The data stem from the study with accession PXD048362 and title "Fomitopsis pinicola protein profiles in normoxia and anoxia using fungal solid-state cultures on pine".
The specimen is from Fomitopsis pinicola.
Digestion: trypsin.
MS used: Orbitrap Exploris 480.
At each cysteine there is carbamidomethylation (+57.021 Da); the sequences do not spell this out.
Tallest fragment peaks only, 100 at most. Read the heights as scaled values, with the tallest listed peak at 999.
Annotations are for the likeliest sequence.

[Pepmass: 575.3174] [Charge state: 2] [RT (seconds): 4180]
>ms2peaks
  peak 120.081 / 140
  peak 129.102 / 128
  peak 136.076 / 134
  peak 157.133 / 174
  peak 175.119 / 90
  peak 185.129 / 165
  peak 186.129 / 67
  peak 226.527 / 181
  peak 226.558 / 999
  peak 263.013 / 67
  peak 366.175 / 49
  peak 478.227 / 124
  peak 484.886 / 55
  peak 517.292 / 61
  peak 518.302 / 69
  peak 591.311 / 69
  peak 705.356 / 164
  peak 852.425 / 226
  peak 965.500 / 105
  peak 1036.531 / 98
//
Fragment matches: y1 +R at 175.119, y4 +SES at 478.227, y5 +L at 591.311, y6 +N at 705.356, y7 +F at 852.425, y8 +L at 965.500, b2 +LA at 185.129, a2 at 157.133, immonium F at 120.081
Sequence: LALFNLSESR
Conf.: 99%
Modified residues: none | Molecular formula: C51H84N14O16 | Calculated mass: 1148.6190 Da | Protein match: DNA damage-binding protein 1 (DAEQUDRAFT_357103, A0A165TRS1)